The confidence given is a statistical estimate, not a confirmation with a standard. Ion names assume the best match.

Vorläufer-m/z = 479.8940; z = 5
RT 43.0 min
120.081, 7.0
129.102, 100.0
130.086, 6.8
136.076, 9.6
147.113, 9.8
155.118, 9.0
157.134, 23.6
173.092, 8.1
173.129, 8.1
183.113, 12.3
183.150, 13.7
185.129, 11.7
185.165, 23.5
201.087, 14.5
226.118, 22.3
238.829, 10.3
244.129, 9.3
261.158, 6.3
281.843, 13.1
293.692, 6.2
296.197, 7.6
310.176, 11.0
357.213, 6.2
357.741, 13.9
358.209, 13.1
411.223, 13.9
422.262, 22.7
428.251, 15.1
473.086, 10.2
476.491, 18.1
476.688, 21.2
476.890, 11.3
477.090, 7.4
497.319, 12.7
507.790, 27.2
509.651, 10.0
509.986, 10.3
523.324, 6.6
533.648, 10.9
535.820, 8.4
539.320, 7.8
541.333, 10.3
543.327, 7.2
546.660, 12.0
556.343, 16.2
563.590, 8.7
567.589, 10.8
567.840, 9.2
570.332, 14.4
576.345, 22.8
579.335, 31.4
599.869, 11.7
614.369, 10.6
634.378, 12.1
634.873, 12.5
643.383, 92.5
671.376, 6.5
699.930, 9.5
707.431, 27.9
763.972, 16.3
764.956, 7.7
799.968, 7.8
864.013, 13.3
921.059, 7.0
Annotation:
147.11	y1
357.74	y6^2
238.83	y6^3
422.26	y7^2
281.84	y7^3
543.33	y9^2
599.87	y10^2
643.38	y11^2
707.43	y12^2
763.97	y13^2
509.65	y13^3
864.01	y15^2
576.35	y15^3
428.25	b4
556.34	b5
129.10	y1-H2O
130.09	y1-NH3
634.38	y11-H2O^2
634.87	y11-NH3^2
183.11	b2-NH3
296.20	b3-NH3
411.22	b4-NH3
539.32	b5-NH3
476.49	prec-NH3^5
157.13	internal-AL-CO
173.09	internal-AE-CO
185.13	internal-AL
201.09	internal-AE
244.13	internal-DK
357.21	internal-LDK
476.69	prec-NH3^5 M+1
476.89	prec-NH3^5 M+2
477.09	prec-NH3^5 M+3
509.99	y13^3 M+1
First choice: KALDKIAEIKSLLEERRIAAK (prob. 99%)
PTMs: none
Calculated mass: 2394.4322 Da
Cleavages seen: 11 of 20
Precursor neutral mass: 2394.434 Da
Residues the ladder does not order: K1-D4, A7-E8, L13-E14, R16-A20

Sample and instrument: Sample source (organism): Homo sapiens. Peptides were produced with trypsin as the protease. Fragmentation used: HCD.